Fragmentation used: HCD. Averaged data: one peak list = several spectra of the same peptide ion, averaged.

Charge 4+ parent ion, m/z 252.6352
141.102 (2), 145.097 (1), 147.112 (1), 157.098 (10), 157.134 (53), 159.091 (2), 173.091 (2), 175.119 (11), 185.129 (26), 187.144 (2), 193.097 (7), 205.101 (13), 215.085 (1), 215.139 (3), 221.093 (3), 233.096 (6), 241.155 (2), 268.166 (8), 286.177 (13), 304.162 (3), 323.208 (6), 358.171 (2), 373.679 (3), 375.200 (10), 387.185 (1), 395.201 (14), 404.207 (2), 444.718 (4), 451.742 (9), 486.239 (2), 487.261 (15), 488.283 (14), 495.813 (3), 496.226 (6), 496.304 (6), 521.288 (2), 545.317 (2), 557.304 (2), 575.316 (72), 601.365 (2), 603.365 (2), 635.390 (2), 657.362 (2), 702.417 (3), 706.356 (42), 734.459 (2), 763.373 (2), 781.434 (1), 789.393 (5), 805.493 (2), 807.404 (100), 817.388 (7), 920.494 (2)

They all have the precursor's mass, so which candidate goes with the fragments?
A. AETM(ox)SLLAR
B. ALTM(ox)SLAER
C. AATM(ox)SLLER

B, peptide ALTM(ox)SLAER. Counting the matched b and y ions gives 2 for A, 7 for B and 2 for C.

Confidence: 0.99
Identified fragments: 175.119 y1, 304.162 y2, 375.200 y3, 488.283 y4, 575.316 y5, 185.129 b2, 286.177 b3, 358.171 y3-NH3, 557.304 y5-H2O, 268.166 b3-H2O, 157.134 a2, 187.144 internal-LT-CO, 215.139 internal-LT